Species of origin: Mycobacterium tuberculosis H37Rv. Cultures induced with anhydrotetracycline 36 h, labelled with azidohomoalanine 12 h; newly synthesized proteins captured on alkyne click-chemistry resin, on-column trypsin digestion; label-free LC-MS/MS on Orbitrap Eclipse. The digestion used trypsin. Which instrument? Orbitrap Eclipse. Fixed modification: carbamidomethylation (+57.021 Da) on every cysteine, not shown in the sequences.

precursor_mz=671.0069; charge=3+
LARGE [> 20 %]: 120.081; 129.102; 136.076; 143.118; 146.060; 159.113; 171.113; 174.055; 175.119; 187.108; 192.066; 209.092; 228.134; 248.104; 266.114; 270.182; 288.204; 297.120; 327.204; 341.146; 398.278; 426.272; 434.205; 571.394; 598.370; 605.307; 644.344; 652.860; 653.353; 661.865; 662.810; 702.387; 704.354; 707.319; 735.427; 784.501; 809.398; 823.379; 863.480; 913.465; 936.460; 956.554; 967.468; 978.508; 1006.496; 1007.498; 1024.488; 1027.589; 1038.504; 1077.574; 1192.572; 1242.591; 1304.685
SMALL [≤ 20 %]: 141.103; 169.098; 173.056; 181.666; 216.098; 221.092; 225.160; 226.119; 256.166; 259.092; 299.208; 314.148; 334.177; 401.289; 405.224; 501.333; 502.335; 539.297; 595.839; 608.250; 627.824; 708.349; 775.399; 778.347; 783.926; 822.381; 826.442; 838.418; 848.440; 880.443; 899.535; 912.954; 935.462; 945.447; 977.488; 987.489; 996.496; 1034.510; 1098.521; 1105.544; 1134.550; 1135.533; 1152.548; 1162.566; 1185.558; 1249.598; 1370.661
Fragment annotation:
immonium F: 120.081
a2: 143.118
b2: 171.113
y1: 209.092
int(SGA): 216.098
int(PAG): 226.119
y2-H2O: 248.104
int(VVG): 256.166
y2: 266.114
b3: 270.182
a4: 299.208
b4: 327.204
a5: 398.278
int(GHPL): 405.224
b5: 426.272
y4: 434.205
y6: 644.344
b10: 826.442
y8: 838.418
y9: 967.468
y10: 1038.504
y12: 1242.591
y14: 1370.661
Suggested sequence: AVVGVQSGAGFAEGHPLPAGW[Trp->Kynurenin] [high]
Modified residues: oxidation to kynurenine on W21
Formula: C91H135N25O27
Precursor error: +1.5 ppm
Share of listed intensity explained: 28%